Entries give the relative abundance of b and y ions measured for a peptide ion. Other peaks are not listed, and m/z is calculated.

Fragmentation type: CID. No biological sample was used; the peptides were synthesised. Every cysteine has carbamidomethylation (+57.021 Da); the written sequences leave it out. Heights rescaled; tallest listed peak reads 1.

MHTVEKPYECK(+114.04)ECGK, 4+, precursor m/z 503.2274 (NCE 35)
581.2676 1.000 y13³⁺
642.7710 0.820 y9²⁺
626.9540 0.790 y14³⁺
269.1067 0.480 b2
428.8498 0.400 y9³⁺
364.1649 0.300 y3
493.2075 0.280 y4
771.3398 0.280 y11²⁺
549.5815 0.210 b12³⁺
638.2784 0.190 b10²⁺
598.2654 0.180 b5
558.2631 0.120 b9²⁺
448.1917 0.110 y6²⁺
602.9251 0.100 b13³⁺
204.1343 0.070 y2
726.3604 0.070 b6
370.1544 0.060 b3
735.3454 0.060 y5
469.2228 0.050 b4
506.5674 0.050 b11³⁺
547.5851 0.050 y12³⁺
706.8185 0.050 y10²⁺
594.2446 0.040 y8²⁺
368.1763 0.030 y5²⁺
820.8740 0.030 y12²⁺
372.5112 0.020 b9³⁺
396.4988 0.020 y8³⁺
425.8547 0.020 b10³⁺
512.7130 0.020 y7²⁺
759.3474 0.020 b11²⁺
871.3978 0.020 y13²⁺
895.3760 0.020 y6
1024.4187 0.020 y7
412.2102 0.010 b7²⁺
823.8687 0.010 b12²⁺

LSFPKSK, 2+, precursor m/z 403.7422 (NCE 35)
606.3610 1.000 y5
459.2926 0.990 y4
303.6841 0.570 y5²⁺
693.3930 0.470 y6
201.1234 0.340 b2
347.2001 0.120 y6²⁺
330.6894 0.060 b6²⁺
348.1918 0.050 b3
362.2398 0.040 y3
660.3715 0.040 b6
234.1448 0.030 y2
147.1128 0.010 y1

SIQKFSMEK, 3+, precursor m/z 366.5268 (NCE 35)
449.2286 1.000 y7²⁺
201.1234 0.270 b2
385.1993 0.068 y6²⁺
407.1959 0.054 y3
494.2279 0.054 y4
346.1923 0.041 b6²⁺
505.7706 0.041 y8²⁺
147.1128 0.027 y1
302.6763 0.027 b5²⁺
321.1518 0.027 y5²⁺
476.2339 0.027 b8²⁺
641.2963 0.027 y5
329.1819 0.014 b3

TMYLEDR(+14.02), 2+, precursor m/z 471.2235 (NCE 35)
709.3515 1.000 y5
233.0954 0.270 b2
546.2882 0.200 y4
396.1588 0.130 b3
433.2041 0.130 y3
355.1794 0.060 y5²⁺
509.2428 0.040 b4
304.1616 0.030 y2
420.6996 0.020 y6²⁺
638.2854 0.020 b5
189.1346 0.010 y1

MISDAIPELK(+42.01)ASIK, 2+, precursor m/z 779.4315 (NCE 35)
927.5510 1.000 y8
631.3120 0.330 b6
518.2279 0.120 b5
1040.6350 0.090 y9
1313.7311 0.050 y12
418.2660 0.020 y4
447.1908 0.020 b4
588.3715 0.020 y5
657.3692 0.020 y12²⁺
1111.6721 0.020 y10
1140.5969 0.020 b10
347.2289 0.010 y3
613.8531 0.010 y11²⁺
970.4914 0.010 b9
1211.6340 0.010 b11
1226.6991 0.010 y11

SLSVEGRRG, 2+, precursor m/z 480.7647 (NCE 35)
443.2487 1.000 b8²⁺
445.2630 1.000 y4
380.7067 0.743 y7²⁺
201.1234 0.686 b2
223.1351 0.543 y4²⁺
288.1554 0.428 b3
437.2487 0.257 y8²⁺
232.1404 0.200 y2
337.1906 0.200 y6²⁺
760.4060 0.200 y7
729.3890 0.143 b7
574.3056 0.114 y5
388.2415 0.086 y3
516.2664 0.057 b5
673.3740 0.057 y6